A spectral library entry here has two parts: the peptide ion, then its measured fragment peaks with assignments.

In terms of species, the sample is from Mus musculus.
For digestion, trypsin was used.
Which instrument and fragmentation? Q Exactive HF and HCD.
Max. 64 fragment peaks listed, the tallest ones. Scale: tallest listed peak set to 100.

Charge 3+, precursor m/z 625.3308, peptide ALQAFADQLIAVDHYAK
101.071 50 imm Q
102.055 10
110.072 20 imm H
120.081 75 imm F
129.102 22 y1-H2O
130.087 16 y1-NH3
136.076 48 imm Y
143.118 19 internal-AV-CO
147.113 26 y1
155.082 8
157.134 100 a2
157.147 9
171.114 7 internal-AV
173.129 10
185.128 39 b2
191.118 18 internal-AF-CO
199.181 10
200.103 13 internal-QA
201.124 11 y2-NH3
219.113 19 internal-AF
235.144 27
242.150 14 internal-LQ
244.093 14 internal-DQ
263.140 11
301.298 15
301.342 37
313.187 21 b3
315.130 18 internal-ADQ
330.144 13
334.141 13 internal-FAD
374.250 11
401.181 9
402.204 11 y7^2
428.213 9 internal-ADQL
458.746 8 y8^2
462.198 8 internal-FADQ
516.214 8
518.273 22 y4
558.274 14
570.814 8 y10-NH3^2
575.282 9
586.339 11
633.302 21 y5
644.273 9
646.323 9
657.294 15
672.349 10 y12^2
702.755 13
732.364 23 y6
746.382 10
756.378 8
757.367 9
759.395 9
786.385 7 y7-NH3
803.405 88 y7
837.433 8
916.491 50 y8
986.494 12
1029.563 21 y9
1049.572 8
1079.510 10
1136.594 8
1272.641 10 y11
1343.707 8 y12
Match probability: 99%